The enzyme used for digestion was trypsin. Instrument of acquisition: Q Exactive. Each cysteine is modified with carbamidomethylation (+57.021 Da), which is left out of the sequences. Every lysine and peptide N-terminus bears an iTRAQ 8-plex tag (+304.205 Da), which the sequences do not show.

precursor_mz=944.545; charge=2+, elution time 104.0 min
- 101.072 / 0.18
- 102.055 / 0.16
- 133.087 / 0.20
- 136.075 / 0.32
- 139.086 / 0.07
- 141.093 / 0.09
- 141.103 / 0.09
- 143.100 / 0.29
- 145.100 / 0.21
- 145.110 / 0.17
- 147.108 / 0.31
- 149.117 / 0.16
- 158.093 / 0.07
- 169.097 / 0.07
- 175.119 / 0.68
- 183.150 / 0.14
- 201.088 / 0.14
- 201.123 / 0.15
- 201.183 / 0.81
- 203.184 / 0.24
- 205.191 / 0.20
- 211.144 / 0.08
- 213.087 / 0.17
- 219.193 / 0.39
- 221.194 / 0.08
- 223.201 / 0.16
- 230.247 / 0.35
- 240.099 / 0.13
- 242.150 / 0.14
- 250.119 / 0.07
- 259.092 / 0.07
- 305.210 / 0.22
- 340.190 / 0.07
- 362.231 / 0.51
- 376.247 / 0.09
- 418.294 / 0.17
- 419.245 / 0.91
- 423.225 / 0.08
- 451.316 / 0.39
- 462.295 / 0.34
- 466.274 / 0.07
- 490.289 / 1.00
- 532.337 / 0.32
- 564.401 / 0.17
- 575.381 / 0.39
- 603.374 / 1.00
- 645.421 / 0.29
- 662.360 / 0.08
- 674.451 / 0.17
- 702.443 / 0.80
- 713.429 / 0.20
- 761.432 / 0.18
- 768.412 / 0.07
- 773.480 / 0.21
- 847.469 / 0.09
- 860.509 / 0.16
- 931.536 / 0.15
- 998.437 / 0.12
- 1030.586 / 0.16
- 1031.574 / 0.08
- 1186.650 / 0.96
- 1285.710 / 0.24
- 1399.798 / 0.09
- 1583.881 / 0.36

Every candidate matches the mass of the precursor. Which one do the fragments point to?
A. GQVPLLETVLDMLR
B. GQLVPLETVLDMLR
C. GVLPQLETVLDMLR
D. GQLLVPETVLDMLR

B.

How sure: 0.99
Ion assignments:
mz,ion
101.072,imm(Q)
102.055,imm(E)
158.093,y1-NH3
175.119,y1
183.150,internal PL-CO
201.123,internal TV
211.144,internal PL
242.150,internal QL
305.210,tag ion
362.231,b1
419.245,y3
462.295,a2
490.289,b2
575.381,a3
603.374,b3
674.451,a4
702.443,b4
847.469,y7
1186.650,y10
1285.710,y11
1583.881,b12-NH3